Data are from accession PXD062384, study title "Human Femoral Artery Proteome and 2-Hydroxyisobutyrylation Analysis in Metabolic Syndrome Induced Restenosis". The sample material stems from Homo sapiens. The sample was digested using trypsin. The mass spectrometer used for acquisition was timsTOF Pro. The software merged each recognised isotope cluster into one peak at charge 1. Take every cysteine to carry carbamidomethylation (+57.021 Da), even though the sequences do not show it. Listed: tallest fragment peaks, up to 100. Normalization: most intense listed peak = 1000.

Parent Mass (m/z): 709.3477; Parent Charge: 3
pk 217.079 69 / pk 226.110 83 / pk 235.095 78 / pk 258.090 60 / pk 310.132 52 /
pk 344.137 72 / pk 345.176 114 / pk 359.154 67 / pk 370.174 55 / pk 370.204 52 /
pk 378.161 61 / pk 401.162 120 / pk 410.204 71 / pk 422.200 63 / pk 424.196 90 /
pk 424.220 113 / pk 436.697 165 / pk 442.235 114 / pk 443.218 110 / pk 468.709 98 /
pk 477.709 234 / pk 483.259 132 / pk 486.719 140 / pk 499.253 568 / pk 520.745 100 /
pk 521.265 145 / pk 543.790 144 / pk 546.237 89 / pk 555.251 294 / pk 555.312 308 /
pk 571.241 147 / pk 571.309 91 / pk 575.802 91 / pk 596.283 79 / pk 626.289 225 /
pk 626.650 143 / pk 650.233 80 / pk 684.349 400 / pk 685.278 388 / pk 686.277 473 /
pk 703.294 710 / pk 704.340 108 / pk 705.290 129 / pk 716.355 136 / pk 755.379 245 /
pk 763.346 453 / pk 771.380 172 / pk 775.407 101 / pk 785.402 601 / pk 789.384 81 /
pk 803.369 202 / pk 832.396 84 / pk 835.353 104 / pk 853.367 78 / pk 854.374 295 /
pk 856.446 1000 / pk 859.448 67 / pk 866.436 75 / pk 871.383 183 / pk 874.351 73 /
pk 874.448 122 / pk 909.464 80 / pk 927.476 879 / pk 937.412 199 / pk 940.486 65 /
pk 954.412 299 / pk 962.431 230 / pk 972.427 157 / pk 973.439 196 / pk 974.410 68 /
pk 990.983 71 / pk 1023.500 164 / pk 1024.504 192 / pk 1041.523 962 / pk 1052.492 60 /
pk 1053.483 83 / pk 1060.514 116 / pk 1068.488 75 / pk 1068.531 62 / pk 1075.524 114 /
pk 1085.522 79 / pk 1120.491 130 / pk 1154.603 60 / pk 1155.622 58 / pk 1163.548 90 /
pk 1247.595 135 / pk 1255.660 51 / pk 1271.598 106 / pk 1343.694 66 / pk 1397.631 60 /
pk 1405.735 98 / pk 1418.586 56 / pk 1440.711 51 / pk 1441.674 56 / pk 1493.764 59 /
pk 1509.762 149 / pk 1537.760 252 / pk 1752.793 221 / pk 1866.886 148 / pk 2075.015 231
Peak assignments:
y4: 442.24
y5: 555.31
y6: 684.35
y7: 785.40
y8: 856.45
y9: 927.48
y10: 1041.52
y10(2+): 521.27
y11: 1154.60
y12: 1255.66
y15: 1537.76
b6: 703.29
b8: 871.38
b9: 972.43
b9(2+): 486.72
b10: 1085.52
y4-H2O: 424.22
y9-H2O: 909.46
y10-H2O: 1023.50
y10-NH3: 1024.50
y14-H2O: 1405.74
b5-H2O: 571.24
b6-H2O: 685.28
b8-H2O: 853.37
b9-H2O: 954.41
b9-H2O(2+): 477.71
b10-NH3: 1068.49
a2: 217.08
a3: 345.18
SNPA internal: 370.17
Match: EDKESNPATINAATELD(-h2o)TPK
How sure: 50%
Also possible: EDKESNPATINAATELDT(-h2o)PK, 40%
From protein: Tenascin (TNC, P24821) | Precursor neutral mass: 2125.021 Da